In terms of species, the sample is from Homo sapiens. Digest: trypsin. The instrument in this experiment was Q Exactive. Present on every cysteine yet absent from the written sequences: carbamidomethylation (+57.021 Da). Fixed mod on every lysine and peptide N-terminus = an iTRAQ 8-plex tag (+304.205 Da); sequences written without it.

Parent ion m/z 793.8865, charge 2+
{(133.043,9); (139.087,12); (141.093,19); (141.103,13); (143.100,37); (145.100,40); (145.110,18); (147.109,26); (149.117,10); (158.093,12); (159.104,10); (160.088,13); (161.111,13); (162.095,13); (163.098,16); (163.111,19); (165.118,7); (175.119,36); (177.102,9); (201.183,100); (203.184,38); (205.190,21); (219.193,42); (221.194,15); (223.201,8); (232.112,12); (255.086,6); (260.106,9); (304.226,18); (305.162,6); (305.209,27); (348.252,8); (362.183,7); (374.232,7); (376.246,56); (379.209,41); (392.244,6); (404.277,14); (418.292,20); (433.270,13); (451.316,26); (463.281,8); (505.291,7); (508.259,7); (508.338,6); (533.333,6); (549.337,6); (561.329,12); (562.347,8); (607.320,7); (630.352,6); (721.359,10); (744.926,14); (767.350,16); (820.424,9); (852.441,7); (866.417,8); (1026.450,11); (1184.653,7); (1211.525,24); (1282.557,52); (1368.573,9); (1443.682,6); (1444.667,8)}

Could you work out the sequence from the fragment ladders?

The precursor, m/z 793.8865 with charge state 2+, has neutral mass 1585.758 Da.

The y series goes from the C-terminus, and its starting value is water plus a proton (19.018):
y1 175.119: +156.101 = R
y3 379.209: +204.090 = possibly F + G
y5 607.320: +228.111 = possibly D + L/I, or E + V, or M + P
y6 767.350: +160.030 = C(+57.02)
y7 866.417: +99.067 = V
y8 1026.450: +160.033 = C(+57.02)
y10 1211.525: +185.075 = possibly A + N, or G + Q
The whole peptide (MH+) lies 375.24 above the last y ion, matching A with the terminal +304.21

b series, read from the N-terminus, beginning at a proton (1.007):
b1 376.246: +375.239 = A with the terminal +304.21
b2 433.270: +57.024 = G
b3 561.329: +128.059 = Q
b4 721.359: +160.030 = C(+57.02)
b5 820.424: +99.065 = V

Combined: AGQCVC[228.111 Da][204.090 Da]R. These steps give only the mass of each gap.

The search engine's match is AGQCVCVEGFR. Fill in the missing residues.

The gap of 228.111 is VE, calculated 228.111.
The gap of 204.090 is GF, calculated 204.090.
The peptide's calculated mass is 1585.765 Da.

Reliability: 99%
Ion assignments: y1 (175.119); y3 (379.209); y5 (607.320); y6 (767.350); y7 (866.417); y8 (1026.450); y10 (1211.525); b1 (376.246); b2 (433.270); b3 (561.329); b4 (721.359); b5 (820.424); y1-NH3 (158.093); y2-NH3 (305.162); y3-NH3 (362.183); a1 (348.252); a3 (533.333); imm(C(cam)) (133.043)